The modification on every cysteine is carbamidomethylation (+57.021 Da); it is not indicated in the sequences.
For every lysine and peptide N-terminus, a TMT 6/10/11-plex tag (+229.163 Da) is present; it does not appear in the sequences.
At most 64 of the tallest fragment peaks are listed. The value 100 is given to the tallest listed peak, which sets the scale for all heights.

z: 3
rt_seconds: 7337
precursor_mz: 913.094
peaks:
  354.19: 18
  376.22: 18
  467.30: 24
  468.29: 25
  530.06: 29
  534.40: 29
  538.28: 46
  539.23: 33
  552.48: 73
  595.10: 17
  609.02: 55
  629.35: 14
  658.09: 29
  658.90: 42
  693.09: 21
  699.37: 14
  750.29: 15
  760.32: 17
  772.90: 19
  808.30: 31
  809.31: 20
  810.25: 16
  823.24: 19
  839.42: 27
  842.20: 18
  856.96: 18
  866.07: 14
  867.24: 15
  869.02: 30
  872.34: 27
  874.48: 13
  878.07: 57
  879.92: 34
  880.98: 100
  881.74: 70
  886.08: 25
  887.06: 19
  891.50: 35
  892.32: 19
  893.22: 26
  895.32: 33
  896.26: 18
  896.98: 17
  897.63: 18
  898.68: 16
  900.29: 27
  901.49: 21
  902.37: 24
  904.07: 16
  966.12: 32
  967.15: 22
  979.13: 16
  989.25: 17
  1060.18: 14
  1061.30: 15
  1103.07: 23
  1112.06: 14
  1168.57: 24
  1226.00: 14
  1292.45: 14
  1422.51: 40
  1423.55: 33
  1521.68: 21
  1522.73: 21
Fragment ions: 629.35 [y5], 760.32 [y6 +M], 1060.18 [y8 +NW], 1422.51 [y11 +SCD], 1521.68 [y12 +V], 886.08 [y14++ +HL], 530.06 [b3 +NGE], 966.12 [b7], 552.48 [b8++ +H], 609.02 [b9++ +L], 658.09 [b10++ +V], 839.42 [b13++ +SCD], 989.25 [b15++ +NW], 1112.06 [b17++ +MN], 1168.57 [b18++ +I], 772.90 [b12-H2O++], 967.15 [b7 13C], 1423.55 [y11 13C], 1522.73 [y12 13C]
Candidates:
- NGETYN[+0.9840]GHLVSCDNWMNINLR (prob. 0.80)
- N[+0.9840]GETYNGHLVSCDNWMNINLR (prob. 0.15)
Organism: Homo sapiens; Observed mass: 2736.260 Da

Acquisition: Sample organism: Homo sapiens. Sample details: run type: fraction series; material: hiPSC-derived pancreatic endocrine cells and adult pancreatic islets (mixed in TMT pool); extract: basic pH reversed-phase peptide fraction. Digest: trypsin. Measured on Orbitrap Fusion (CID). Fragment tolerance: 0.5 m/z.